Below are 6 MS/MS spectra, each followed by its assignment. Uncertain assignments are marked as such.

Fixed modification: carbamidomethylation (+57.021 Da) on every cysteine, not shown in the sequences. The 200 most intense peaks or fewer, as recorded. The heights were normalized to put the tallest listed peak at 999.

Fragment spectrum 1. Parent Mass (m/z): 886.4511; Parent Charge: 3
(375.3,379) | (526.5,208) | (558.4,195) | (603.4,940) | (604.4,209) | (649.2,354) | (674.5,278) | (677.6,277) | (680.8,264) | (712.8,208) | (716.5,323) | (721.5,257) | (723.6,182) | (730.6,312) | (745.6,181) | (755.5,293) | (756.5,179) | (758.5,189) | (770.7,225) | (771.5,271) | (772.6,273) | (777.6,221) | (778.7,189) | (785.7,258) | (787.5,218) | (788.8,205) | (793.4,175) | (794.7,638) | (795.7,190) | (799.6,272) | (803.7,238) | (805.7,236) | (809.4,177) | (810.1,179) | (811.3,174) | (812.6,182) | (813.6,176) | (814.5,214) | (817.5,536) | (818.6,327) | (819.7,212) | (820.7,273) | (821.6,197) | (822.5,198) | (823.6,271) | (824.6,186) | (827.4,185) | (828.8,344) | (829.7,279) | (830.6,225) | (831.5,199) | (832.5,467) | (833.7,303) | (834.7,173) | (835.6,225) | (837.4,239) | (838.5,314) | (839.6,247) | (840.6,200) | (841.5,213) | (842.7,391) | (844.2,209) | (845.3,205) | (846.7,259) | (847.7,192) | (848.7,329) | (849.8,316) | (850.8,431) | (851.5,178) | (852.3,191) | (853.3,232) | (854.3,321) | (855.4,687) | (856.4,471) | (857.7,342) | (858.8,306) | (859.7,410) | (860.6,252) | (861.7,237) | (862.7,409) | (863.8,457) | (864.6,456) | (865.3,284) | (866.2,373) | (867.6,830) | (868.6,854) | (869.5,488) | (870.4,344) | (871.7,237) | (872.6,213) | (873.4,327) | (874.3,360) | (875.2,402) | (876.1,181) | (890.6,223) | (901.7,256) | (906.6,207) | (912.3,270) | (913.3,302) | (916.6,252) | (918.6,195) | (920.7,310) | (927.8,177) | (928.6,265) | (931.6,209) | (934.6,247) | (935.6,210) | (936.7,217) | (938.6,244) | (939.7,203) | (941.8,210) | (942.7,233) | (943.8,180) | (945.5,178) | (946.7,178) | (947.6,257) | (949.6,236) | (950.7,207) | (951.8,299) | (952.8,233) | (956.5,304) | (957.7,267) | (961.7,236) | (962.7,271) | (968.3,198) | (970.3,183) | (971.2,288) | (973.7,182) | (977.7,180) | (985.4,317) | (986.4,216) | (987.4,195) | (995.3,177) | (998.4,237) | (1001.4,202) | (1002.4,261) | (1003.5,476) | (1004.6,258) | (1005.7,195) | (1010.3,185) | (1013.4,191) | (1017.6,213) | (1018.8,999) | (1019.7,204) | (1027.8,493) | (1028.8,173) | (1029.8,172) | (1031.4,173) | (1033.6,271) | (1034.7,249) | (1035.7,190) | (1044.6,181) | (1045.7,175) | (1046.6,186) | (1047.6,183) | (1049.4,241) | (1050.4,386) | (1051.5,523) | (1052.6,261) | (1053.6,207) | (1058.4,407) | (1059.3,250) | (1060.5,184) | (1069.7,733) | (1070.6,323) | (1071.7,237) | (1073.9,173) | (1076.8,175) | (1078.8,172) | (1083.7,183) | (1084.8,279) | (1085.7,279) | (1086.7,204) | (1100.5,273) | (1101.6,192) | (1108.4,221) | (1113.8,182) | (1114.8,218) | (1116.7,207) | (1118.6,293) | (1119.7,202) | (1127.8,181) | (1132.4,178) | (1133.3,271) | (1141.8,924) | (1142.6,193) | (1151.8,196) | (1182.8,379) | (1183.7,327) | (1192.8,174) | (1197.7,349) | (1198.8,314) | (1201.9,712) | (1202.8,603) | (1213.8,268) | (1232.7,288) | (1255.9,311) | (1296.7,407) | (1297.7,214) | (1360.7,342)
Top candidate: VLAQDNTLTIQVGANDGETIDIDLK via the M+1 peak, 85% / another sequence or form, 15%
Bond coverage: 14 of 24
Matched peaks:
m/z 375.3: y3
m/z 603.4: y5
m/z 716.5: y6
m/z 817.5: y7
m/z 1003.5: y9
m/z 1118.6: y10
m/z 1232.7: y11
m/z 1360.7: y13
m/z 730.6: y14²⁺
m/z 794.7: y15²⁺
m/z 901.7: y17²⁺
m/z 855.4: b8
m/z 956.5: b9
m/z 1069.7: b10
m/z 1197.7: b11
m/z 1296.7: b12
m/z 649.2: b12²⁺
m/z 677.6: b13²⁺
m/z 920.7: b18²⁺
m/z 971.2: b19²⁺
m/z 1027.8: b20²⁺
m/z 1141.8: b22²⁺
m/z 1255.9: b24²⁺
m/z 604.4: y5 isotope
m/z 818.6: y7 isotope
m/z 856.4: b8 isotope
m/z 1004.6: y9 isotope
m/z 1070.6: b10 isotope
m/z 1119.7: y10 isotope
m/z 1198.8: b11 isotope
m/z 1297.7: b12 isotope

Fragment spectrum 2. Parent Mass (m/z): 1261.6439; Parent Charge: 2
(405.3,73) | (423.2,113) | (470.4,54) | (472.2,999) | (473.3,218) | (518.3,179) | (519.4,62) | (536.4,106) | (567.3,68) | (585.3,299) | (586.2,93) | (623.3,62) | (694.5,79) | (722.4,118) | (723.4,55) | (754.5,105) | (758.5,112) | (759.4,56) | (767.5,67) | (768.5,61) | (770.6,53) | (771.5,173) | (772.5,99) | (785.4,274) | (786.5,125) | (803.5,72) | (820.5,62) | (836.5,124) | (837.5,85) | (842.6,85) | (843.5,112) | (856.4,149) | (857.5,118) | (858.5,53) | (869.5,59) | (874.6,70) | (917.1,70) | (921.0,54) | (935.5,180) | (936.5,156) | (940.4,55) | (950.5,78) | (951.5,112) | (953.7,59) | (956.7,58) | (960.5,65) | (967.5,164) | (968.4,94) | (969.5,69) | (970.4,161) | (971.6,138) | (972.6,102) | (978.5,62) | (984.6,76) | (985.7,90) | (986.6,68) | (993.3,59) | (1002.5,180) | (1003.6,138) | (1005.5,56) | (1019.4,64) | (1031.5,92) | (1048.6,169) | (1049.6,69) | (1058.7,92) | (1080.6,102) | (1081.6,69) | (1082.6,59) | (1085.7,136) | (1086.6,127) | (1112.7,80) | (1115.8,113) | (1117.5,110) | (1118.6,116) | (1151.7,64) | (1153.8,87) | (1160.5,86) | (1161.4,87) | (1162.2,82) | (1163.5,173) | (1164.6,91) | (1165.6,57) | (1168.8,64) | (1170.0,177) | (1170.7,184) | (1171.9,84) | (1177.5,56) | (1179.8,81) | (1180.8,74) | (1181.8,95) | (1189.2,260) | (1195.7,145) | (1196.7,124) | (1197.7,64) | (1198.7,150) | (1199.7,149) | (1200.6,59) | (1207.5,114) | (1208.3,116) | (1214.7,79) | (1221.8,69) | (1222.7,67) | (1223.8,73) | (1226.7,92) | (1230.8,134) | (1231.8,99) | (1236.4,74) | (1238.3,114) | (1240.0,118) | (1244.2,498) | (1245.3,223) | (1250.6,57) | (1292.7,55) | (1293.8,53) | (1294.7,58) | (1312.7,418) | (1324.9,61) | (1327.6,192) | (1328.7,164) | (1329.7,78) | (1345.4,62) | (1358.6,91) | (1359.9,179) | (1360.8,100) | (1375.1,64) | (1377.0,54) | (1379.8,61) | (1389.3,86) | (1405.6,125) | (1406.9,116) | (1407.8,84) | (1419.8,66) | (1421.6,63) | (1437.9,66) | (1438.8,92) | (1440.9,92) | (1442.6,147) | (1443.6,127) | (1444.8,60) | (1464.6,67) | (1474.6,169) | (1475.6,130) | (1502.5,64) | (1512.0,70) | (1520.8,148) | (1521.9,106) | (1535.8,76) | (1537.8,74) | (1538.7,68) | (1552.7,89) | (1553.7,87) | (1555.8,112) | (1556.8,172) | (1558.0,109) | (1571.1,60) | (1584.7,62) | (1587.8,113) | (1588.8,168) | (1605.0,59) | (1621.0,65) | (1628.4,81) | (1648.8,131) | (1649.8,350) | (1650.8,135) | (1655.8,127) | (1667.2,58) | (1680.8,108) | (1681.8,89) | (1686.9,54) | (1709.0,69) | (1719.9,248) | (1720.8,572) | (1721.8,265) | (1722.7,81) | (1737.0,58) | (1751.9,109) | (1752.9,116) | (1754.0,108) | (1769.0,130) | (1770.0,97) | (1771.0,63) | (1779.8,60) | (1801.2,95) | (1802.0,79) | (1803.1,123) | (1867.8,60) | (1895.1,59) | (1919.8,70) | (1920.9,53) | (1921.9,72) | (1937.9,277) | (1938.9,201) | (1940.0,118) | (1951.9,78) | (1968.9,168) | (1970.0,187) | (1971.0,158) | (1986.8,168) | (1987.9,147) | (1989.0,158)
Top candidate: AIHTLWNVLDELDQAW(+31.99)LPVEK, 70% / another sequence or form, 30%
Matched peaks:
m/z 472.2: y4
m/z 585.3: y5
m/z 803.5: y6
m/z 874.6: y7
m/z 1002.5: y8
m/z 1117.5: y9
m/z 1474.6: y12
m/z 1587.8: y13
m/z 1686.9: y14
m/z 423.2: b4
m/z 536.4: b5
m/z 722.4: b6
m/z 836.5: b7
m/z 935.5: b8
m/z 1048.6: b9
m/z 1163.5: b10
m/z 1292.7: b11
m/z 1520.8: b13
m/z 1648.8: b14
m/z 1719.9: b15
m/z 1937.9: b16
m/z 567.3: y5-H2O
m/z 856.4: y7-H2O
m/z 984.6: y8-H2O
m/z 405.3: b4-H2O
m/z 518.3: b5-H2O
m/z 1031.5: b9-NH3
m/z 785.4: y6-H2O or y13-H2O²⁺
m/z 473.3: y4 isotope
m/z 519.4: b5-H2O isotope
m/z 586.2: y5 isotope
m/z 723.4: b6 isotope
m/z 837.5: b7 isotope
m/z 1003.6: y8 isotope
m/z 1049.6: b9 isotope
m/z 1164.6: b10 isotope
m/z 1293.8: b11 isotope
m/z 1475.6: y12 isotope
m/z 1521.9: b13 isotope
m/z 1938.9: b16 isotope

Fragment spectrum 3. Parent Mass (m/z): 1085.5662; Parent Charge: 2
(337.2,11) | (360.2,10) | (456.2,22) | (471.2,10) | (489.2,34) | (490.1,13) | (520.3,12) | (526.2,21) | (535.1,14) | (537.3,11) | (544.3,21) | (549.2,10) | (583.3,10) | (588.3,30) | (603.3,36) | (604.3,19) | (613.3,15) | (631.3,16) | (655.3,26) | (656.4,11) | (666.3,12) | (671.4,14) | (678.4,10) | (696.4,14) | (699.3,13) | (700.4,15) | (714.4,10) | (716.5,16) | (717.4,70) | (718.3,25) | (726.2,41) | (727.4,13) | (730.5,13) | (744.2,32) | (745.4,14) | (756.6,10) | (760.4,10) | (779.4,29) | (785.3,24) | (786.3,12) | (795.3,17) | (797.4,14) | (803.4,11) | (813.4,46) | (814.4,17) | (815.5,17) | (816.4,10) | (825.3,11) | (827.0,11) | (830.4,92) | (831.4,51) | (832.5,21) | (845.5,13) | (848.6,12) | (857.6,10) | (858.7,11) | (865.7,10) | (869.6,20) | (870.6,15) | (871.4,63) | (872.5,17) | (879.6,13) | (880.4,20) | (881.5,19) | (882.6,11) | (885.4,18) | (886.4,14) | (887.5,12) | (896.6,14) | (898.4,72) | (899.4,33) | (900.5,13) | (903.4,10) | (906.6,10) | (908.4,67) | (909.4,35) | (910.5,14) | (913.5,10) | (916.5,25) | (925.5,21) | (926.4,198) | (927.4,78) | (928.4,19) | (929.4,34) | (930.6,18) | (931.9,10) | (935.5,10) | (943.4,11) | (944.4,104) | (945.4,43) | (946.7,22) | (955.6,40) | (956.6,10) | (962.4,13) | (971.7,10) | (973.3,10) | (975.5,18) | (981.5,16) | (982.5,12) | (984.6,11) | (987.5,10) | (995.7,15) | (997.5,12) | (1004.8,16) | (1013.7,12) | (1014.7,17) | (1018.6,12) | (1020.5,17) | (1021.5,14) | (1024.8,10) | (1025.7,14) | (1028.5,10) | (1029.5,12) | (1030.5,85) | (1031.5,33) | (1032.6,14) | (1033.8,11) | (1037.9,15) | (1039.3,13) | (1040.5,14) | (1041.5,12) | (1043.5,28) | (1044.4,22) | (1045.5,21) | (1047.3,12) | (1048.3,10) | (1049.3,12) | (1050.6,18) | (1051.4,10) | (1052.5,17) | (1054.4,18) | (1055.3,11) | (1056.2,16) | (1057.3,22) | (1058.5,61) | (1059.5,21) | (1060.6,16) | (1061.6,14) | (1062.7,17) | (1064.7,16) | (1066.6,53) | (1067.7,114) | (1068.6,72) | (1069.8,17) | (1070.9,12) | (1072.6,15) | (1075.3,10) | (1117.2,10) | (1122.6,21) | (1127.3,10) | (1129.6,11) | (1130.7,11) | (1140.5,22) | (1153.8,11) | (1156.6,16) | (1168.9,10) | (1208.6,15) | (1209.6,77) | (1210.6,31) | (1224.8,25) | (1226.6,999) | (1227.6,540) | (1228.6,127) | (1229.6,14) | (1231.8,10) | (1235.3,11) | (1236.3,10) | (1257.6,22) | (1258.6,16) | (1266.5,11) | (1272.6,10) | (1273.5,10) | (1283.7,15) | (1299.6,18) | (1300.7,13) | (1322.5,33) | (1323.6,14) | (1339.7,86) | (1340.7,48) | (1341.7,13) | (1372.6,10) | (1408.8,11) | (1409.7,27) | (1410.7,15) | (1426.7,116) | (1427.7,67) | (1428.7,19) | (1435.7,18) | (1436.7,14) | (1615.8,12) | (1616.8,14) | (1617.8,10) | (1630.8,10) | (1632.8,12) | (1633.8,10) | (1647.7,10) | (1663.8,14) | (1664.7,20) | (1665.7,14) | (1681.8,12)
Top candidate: IFT(-18.01)EDGVSIPVTVIEVEANR, 35% / IFTED(-18.01)GVSIPVTVIEVEANR, 30% / IFTE(-18.01)DGVSIPVTVIEVEANR, 25%
The peaks do not settle the modification site.
Matched peaks, taking the likeliest candidate:
m/z 489.2: y4
m/z 717.4: y6
m/z 830.4: y7
m/z 929.4: y8
m/z 1030.5: y9
m/z 1226.6: y11
m/z 1339.7: y12
m/z 1426.7: y13
m/z 955.6: y18²⁺
m/z 744.2: b7
m/z 831.4: b8
m/z 944.4: b9
m/z 1140.5: b11
m/z 1209.6: y11-NH3
m/z 1409.7: y13-NH3
m/z 456.2: b4-NH3
m/z 726.2: b7-H2O
m/z 926.4: b9-H2O
m/z 1122.6: b11-H2O
m/z 916.5: a9
m/z 490.1: y4 isotope
m/z 718.3: y6 isotope
m/z 727.4: b7-H2O isotope
m/z 832.5: b8 isotope
m/z 930.6: y8 isotope
m/z 945.4: b9 isotope
m/z 1031.5: y9 isotope
m/z 1210.6: y11-NH3 isotope
m/z 1227.6: y11 isotope
m/z 1410.7: y13-NH3 isotope
m/z 1427.7: y13 isotope

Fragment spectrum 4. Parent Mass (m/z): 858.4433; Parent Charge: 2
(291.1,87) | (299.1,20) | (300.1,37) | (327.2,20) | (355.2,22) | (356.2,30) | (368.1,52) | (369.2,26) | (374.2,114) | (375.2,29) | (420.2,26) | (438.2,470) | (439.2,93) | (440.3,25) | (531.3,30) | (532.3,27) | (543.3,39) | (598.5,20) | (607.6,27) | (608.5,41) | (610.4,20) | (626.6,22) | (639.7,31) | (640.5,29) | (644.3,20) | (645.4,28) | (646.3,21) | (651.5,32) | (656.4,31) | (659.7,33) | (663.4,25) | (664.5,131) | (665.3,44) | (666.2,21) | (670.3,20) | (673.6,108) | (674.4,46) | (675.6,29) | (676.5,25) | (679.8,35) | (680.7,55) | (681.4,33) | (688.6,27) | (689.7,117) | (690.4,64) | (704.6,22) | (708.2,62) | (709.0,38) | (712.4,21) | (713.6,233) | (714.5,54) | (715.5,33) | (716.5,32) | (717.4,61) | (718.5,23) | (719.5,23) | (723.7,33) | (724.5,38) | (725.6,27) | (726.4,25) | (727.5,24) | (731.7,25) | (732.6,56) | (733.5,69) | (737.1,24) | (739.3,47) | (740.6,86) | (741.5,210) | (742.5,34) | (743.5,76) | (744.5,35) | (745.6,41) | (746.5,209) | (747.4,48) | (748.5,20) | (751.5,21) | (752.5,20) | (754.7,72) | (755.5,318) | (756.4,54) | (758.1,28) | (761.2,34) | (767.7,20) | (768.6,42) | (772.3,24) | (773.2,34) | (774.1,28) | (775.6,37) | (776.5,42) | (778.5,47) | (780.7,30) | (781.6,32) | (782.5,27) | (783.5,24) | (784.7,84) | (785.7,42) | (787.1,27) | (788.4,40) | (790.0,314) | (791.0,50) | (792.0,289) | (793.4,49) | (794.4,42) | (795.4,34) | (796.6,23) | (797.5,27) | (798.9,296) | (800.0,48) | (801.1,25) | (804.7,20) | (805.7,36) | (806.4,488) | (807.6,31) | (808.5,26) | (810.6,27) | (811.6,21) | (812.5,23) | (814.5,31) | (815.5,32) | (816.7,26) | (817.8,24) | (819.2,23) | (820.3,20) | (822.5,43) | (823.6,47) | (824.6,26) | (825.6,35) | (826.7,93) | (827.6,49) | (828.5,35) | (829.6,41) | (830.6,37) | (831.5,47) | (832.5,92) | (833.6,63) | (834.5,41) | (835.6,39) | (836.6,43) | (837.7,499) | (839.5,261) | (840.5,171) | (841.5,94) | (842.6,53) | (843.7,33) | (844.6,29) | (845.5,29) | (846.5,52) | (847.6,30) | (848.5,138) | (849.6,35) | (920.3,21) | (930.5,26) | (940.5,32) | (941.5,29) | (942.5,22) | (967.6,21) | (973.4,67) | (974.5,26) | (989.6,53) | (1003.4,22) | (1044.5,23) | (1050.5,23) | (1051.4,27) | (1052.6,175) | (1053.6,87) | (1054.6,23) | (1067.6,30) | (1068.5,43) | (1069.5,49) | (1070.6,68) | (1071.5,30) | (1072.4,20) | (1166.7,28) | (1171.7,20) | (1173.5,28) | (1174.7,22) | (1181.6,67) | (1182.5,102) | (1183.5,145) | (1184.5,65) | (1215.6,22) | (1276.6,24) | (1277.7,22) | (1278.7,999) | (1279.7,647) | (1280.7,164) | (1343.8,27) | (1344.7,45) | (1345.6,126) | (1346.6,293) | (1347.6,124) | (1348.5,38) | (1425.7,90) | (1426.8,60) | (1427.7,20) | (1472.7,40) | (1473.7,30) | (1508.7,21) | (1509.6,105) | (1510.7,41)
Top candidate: M(+15.99)E(+14.02)FPEPVISIAVEPK, 90%
Bond coverage: 9 of 14; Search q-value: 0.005
Matched peaks:
m/z 543.3: y5
m/z 656.4: y6
m/z 1052.6: y10
m/z 1278.7: y12
m/z 1425.7: y13
m/z 713.6: y13²⁺
m/z 291.1: b2
m/z 438.2: b3
m/z 664.5: b5
m/z 761.2: b6
m/z 973.4: b8
m/z 1173.5: b10
m/z 1343.8: b12
m/z 1472.7: b13
m/z 839.5: y8-NH3
m/z 439.2: b3 isotope
m/z 665.3: b5 isotope
m/z 840.5: y8-NH3 isotope
m/z 974.5: b8 isotope
m/z 1053.6: y10 isotope
m/z 1174.7: b10 isotope
m/z 1279.7: y12 isotope
m/z 1426.8: y13 isotope
m/z 1473.7: b13 isotope

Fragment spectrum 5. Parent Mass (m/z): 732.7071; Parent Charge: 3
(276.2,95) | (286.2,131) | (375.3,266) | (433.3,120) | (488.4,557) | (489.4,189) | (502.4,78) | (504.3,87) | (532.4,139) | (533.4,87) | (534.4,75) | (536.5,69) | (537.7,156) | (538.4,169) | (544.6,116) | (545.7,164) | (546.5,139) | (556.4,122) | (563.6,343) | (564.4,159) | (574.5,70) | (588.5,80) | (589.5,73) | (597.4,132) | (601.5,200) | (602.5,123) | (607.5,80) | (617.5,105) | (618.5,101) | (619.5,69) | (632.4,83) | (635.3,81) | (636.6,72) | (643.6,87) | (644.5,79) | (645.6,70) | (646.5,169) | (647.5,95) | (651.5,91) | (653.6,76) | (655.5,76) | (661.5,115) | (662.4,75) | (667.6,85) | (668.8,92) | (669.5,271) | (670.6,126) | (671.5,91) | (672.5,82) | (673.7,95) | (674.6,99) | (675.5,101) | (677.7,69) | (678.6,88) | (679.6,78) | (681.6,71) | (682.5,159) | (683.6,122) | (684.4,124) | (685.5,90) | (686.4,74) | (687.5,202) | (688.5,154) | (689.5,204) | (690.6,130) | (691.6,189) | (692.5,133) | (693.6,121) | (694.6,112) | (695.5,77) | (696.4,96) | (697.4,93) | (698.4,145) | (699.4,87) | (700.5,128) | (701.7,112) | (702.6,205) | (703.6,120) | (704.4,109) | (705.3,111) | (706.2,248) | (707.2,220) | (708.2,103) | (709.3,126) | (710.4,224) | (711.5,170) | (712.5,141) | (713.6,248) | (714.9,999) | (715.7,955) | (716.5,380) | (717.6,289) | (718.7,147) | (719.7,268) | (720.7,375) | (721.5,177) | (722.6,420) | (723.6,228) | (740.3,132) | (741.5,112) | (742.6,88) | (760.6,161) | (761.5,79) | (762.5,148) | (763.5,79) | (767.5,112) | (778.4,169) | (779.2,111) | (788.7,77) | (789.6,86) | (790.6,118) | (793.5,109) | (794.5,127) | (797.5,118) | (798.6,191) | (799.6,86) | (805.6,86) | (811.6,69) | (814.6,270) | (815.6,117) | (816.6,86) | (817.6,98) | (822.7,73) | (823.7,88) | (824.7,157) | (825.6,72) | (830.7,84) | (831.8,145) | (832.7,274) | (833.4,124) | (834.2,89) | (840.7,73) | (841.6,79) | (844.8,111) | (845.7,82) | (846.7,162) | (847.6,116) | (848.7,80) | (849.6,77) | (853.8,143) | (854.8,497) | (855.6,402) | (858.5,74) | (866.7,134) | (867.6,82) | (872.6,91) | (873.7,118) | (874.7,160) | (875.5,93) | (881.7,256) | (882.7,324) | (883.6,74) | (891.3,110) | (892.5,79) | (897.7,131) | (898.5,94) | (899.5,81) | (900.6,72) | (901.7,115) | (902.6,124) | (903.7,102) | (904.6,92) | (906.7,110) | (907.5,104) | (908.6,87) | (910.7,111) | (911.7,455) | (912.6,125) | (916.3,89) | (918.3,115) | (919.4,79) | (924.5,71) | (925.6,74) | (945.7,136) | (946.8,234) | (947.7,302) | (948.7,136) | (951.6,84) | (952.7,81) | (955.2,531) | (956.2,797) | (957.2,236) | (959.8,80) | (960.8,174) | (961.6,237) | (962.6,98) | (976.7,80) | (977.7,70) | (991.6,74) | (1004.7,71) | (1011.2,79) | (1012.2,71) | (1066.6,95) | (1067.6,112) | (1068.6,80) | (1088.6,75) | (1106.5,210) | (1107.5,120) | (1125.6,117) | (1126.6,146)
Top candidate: DGIFVEDKDSP(+15.99)YVNLIVTR, 70% / another sequence or form, 30%
Matched peaks:
m/z 276.2: y2
m/z 375.3: y3
m/z 488.4: y4
m/z 601.5: y5
m/z 814.6: y7
m/z 882.7: y15²⁺
m/z 956.2: y16²⁺
m/z 286.2: b3
m/z 433.3: b4
m/z 532.4: b5
m/z 661.5: b6
m/z 1106.5: b10
m/z 798.6: b14²⁺
m/z 854.8: b15²⁺
m/z 911.7: b16²⁺
m/z 1088.6: b10-H2O
m/z 489.4: y4 isotope
m/z 815.6: y7 isotope
m/z 1107.5: b10 isotope

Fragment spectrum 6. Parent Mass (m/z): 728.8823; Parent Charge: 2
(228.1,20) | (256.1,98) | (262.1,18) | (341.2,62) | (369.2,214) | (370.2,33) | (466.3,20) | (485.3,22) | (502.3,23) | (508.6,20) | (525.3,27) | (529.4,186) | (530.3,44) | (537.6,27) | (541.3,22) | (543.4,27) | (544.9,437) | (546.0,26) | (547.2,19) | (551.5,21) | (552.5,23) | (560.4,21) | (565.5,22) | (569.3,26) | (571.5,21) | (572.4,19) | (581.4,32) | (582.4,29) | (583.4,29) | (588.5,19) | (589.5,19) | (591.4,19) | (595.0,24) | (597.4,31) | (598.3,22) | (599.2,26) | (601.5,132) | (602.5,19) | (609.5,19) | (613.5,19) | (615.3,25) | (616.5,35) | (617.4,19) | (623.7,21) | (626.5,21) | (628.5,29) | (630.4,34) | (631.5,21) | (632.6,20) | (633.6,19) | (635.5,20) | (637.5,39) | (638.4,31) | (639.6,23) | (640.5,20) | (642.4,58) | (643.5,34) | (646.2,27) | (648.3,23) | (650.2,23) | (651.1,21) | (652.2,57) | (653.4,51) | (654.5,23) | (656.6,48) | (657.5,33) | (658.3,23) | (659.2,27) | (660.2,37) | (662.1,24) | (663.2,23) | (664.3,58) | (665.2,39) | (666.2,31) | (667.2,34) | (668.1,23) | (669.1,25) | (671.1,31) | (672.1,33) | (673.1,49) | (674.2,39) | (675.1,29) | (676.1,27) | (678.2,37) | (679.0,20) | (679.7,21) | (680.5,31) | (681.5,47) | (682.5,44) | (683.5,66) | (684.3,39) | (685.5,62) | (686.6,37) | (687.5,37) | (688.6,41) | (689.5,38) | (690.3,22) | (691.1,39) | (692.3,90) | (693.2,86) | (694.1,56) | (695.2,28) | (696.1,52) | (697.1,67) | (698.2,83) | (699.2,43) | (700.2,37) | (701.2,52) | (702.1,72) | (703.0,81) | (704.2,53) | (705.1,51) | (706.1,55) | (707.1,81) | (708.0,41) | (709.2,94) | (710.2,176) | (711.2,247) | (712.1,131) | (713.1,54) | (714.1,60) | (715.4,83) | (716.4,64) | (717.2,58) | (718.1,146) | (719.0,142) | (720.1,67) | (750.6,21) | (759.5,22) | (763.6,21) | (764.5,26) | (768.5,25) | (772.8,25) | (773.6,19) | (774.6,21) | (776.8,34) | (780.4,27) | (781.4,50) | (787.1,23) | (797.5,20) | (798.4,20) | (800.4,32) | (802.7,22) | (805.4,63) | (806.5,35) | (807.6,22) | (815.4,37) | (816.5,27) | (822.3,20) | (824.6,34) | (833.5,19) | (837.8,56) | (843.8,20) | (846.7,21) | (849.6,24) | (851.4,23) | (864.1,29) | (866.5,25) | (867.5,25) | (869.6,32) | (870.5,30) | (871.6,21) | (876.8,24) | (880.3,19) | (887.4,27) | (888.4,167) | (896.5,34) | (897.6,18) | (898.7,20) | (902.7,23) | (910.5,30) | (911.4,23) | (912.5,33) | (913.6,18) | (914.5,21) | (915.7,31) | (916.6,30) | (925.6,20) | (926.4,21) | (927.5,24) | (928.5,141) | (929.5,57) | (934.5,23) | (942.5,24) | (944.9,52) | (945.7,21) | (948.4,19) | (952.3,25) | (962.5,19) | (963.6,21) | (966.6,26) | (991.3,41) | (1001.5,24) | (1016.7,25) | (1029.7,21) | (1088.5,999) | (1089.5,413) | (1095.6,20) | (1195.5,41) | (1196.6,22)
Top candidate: no confident match

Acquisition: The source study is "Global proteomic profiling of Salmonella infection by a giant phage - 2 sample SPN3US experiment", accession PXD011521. The proteins had been digested by trypsin. Recorded on LTQ Orbitrap Velos. Fragment tolerance: 0.5 m/z.